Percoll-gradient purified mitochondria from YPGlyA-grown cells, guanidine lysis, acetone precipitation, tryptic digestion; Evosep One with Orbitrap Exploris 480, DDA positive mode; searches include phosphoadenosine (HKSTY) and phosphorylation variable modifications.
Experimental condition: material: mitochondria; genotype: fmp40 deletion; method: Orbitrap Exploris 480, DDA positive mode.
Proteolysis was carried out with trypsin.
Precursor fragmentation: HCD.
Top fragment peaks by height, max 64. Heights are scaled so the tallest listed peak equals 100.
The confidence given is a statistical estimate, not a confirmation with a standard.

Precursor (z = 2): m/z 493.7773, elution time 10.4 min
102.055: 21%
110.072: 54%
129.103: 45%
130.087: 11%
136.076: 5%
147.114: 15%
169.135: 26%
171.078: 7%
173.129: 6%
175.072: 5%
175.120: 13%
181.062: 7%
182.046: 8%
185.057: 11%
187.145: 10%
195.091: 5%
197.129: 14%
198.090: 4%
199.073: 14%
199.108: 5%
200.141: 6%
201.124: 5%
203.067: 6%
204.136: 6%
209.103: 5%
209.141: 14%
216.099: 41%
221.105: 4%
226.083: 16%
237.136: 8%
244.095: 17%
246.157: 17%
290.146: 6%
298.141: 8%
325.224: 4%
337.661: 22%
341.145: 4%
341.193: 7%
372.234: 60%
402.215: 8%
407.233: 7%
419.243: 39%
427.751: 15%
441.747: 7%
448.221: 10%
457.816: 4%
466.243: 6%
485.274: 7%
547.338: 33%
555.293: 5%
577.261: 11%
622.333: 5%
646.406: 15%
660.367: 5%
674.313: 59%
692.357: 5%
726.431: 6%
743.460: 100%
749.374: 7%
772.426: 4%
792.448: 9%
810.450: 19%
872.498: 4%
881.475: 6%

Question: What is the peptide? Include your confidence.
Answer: {"NEPVKPFR": 0.99}

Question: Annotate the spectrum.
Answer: imm. E = 102.055; y1 = 175.120; a2 = 216.099; b2-H2O = 226.083; b2 = 244.095; internal PVK = 325.224; b3 = 341.145; y6++ = 372.234; y3-NH3 = 402.215; y3 = 419.243; y7-H2O++ = 427.751; y4 = 547.338; y5 = 646.406; y6-NH3 = 726.431; y6 = 743.460; y7 = 872.498